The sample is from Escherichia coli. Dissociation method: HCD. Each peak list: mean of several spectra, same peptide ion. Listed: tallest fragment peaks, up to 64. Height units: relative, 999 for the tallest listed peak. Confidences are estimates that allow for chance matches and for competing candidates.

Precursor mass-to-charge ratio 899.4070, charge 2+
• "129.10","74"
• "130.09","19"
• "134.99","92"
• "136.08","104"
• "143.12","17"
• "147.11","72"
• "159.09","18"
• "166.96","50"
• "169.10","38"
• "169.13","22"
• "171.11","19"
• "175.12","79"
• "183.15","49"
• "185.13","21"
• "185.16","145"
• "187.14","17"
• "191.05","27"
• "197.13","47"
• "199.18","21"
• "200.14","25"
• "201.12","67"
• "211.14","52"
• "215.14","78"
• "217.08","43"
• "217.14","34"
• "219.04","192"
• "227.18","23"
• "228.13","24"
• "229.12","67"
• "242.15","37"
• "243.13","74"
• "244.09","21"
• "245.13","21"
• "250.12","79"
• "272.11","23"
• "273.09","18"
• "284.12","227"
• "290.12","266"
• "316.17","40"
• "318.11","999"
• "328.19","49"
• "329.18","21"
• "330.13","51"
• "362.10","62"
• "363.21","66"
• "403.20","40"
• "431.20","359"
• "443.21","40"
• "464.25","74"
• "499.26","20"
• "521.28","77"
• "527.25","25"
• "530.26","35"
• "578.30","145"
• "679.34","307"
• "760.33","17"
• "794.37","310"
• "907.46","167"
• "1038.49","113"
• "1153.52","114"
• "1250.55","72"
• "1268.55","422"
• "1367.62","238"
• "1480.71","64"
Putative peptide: DCVLVDDMIDTGGTLCK [99%]
Modified residues: none
Elemental formula: C73H124N18O28S3
Theoretical neutral mass: 1796.7995 Da
Cleavages seen: 15 of 16
Protein match: Ribose-phosphate pyrophosphokinase (prs, P0A717)
Location: 215-231
Stretches of unproven order: D1-C2
Ion assignments:
318.11,b3
1268.55,y12
431.20,b4
794.37,y8
679.34,y7
290.12,a3
1367.62,y13
219.04,b2
907.46,y9
578.30,y6
1153.52,y11
1038.49,y10
250.12,y2
215.14,int. TL
521.28,y5
464.25,y4
129.10,y1-H2O
147.11,y1
1250.55,y12-H2O
229.12,int. ID
201.12,int. ID-CO
363.21,y3
1480.71,y14
362.10,int. DDM
330.13,int. VDD
328.19,int. LVD
197.13,int. TL-H2O
217.08,int. DT
316.17,int. CVL
443.21,int. LVDD
403.20,a4
530.26,b5
217.14,int. MI-CO
191.05,a2
329.18,int. GGTL
245.13,int. MI
130.09,y1-NH3
760.33,b7
187.14,int. TL-CO